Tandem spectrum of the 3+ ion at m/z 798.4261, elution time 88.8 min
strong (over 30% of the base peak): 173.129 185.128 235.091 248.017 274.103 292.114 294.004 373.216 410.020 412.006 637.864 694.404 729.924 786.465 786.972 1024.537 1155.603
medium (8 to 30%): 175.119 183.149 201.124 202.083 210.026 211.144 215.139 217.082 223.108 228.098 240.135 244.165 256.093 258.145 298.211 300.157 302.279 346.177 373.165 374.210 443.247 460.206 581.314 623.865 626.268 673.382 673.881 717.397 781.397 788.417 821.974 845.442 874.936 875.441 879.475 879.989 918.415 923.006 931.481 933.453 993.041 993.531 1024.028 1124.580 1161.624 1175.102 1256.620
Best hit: ALKM(ox)EKPLYALLALADSASVGTD (0.99)
Elemental formula: C106H177N25O35S; Calculated monoisotopic mass: 2392.2560 Da; Error: +0.2 ppm; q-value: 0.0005; Protein's organism: Ectocarpus siliculosus; Neutral mass: 2392.256 Da; Peptide ends: one end was not made by the enzyme
Fragment matches: b2 = 185.128, y2-H2O = 217.082, y2 = 235.091, internal ASV-H2O = 240.135, internal ASV = 258.145, y3-H2O = 274.103, y3 = 292.114, internal ALL = 298.211, internal LAD = 300.157, y4-H2O = 373.165, internal PLY = 374.210, y5-H2O = 460.206, b10 2+ = 581.314, b11 2+ = 637.864, b12 2+ = 694.404, b6 = 717.397, b13 2+ = 729.924, b14 2+ = 786.465, b14 2+ 13C = 786.972, b15 2+ = 821.974, b17 2+ = 923.006, b19-H2O 2+ = 993.041, b19-NH3 2+ = 993.531, b10 = 1161.624

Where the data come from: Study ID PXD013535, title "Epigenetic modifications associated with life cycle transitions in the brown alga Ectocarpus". The biological source of the sample is Ectocarpus siliculosus. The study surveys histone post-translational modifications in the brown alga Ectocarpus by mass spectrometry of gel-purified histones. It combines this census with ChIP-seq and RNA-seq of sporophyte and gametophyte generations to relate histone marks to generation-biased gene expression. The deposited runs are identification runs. Protease for the digest: trypsin. Spectra from Q Exactive HF-X, fragmentation method HCD.